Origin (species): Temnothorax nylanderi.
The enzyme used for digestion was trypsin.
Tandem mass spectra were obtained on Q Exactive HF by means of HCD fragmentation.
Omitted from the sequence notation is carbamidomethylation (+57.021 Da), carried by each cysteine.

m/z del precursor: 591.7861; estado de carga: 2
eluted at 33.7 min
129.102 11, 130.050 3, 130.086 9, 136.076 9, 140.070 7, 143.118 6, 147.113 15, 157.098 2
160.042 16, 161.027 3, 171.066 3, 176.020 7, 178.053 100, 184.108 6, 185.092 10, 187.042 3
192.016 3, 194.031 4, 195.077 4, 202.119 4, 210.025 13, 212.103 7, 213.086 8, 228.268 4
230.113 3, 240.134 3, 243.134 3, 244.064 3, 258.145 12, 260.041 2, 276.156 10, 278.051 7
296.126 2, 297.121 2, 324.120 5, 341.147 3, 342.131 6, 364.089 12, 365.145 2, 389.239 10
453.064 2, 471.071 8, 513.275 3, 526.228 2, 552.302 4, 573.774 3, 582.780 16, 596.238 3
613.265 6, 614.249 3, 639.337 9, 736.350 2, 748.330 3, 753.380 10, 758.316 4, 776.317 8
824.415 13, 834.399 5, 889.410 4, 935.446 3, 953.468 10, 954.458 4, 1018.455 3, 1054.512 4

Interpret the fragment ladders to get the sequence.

The precursor appears at m/z 591.7861 with charge 2+; its neutral mass is 1181.558 Da.

Series: y; read from: C-terminus; start: water plus a proton (19.018):
y1 147.113: +128.095 = K
y2 276.156: +129.043 = E
y3 389.239: +113.083 = L/I
y4 552.302: +163.063 = Y
y5 639.337: +87.035 = S
y6 753.380: +114.043 = N
y7 824.415: +71.035 = A
y8 953.468: +129.053 = E
y9 1054.512: +101.044 = T
Taking the last y ion from MH+ leaves 128.05 = Q

We match the spectrum to QTEANSYLEK, calculated mass 1181.556 Da. These steps cannot tell L from I.

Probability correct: 0.99
Assigned peaks: 129.10: y1-H2O, 130.09: y1-NH3, 136.08: immonium Y, 147.11: y1, 202.12: a2, 212.10: b2-H2O, 213.09: b2-NH3, 230.11: b2, 243.13: int LE, 258.15: y2-H2O, 276.16: y2, 341.15: b3-H2O, 342.13: b3-NH3, 365.15: int NSY, 389.24: y3, 526.23: b5-H2O, 552.30: y4, 582.78: p-H2O^2, 613.27: b6-H2O, 614.25: b6-NH3, 639.34: y5, 736.35: y6-NH3, 753.38: y6, 776.32: b7-H2O, 824.42: y7, 889.41: b8-H2O, 935.45: y8-H2O, 953.47: y8, 1018.46: b9-H2O, 1054.51: y9